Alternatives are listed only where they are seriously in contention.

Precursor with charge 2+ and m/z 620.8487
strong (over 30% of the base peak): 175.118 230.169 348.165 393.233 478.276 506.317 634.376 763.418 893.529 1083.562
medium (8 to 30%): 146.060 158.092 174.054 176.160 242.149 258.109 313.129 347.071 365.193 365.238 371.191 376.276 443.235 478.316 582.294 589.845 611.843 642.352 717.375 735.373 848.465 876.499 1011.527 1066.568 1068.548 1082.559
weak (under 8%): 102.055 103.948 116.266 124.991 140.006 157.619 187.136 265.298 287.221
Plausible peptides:
#1 [+229.1629]-YIQELW[+3.9949]R	very likely
Calculated monoisotopic mass: 1239.6815 Da
Explained intensity: 66%
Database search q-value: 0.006
Protein's organism: Canis lupus
Neutral mass: 1239.683 Da
Peak assignments:
175.118,y1
365.193,y2
478.276,y3
735.373,y5
848.465,y6
393.233,b1
506.317,b2
634.376,b3
763.418,b4
876.499,b5
1066.568,b6
158.092,y1-NH3
348.165,y2-NH3
717.375,y5-H2O
365.238,a1
478.316,a2
611.843,precursor-H2O(2+)
242.149,internal-IQ
258.109,internal-QE
371.191,internal-IQE
102.055,E immonium
230.169,cleaved tag

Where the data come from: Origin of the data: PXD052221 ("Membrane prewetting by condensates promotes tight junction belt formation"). Taxon: Canis lupus familiaris. Recorded for this sample: strain: MDCK-II. The digest was prepared with trypsin. Instrument | Orbitrap Fusion Lumos.